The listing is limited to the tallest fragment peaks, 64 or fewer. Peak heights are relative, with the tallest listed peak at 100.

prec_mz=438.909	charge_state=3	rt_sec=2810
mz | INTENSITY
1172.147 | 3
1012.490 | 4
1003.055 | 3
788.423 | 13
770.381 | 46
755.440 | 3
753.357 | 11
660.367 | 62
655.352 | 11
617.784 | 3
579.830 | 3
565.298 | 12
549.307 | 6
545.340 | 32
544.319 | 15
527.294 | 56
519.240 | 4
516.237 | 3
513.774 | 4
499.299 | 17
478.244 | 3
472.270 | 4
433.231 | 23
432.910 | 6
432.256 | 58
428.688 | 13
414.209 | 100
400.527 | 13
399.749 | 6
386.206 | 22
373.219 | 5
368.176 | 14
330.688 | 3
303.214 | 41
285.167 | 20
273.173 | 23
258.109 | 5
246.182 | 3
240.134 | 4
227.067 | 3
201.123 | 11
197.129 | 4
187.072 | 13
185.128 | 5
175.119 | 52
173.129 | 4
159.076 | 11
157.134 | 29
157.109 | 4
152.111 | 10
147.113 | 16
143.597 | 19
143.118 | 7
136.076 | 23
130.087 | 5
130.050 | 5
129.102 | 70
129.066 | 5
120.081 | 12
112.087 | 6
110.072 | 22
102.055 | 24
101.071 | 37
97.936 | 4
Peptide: RQELQDIEKR
Certainty: 0.99
Could also be: nothing close
PTMs: none; Residues the ladder does not order: R1-Q2
Annotated peaks: y1 175.119, y2 303.214, y2²⁺ 152.111, y3 432.256, y4 545.340, y4²⁺ 273.173, y5 660.367, y5²⁺ 330.688, y6 788.423, b2 285.167, b3 414.209, b4 527.294, b5 655.352, b6 770.381, y1-H2O 157.109, y2-NH3²⁺ 143.597, y6-NH3²⁺ 386.206, b6-NH3 753.357, a4 499.299, p-H2O³⁺ 432.910, p-NH3³⁺ 433.231, internal-QE 258.109, immonium Q 101.071, immonium E 102.055, immonium R-NH3 112.087

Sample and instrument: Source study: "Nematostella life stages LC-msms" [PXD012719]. The sample was sourced from Nematostella vectensis. Protein digestion was performed with trypsin. Instrument: Q Exactive; fragmentation: HCD.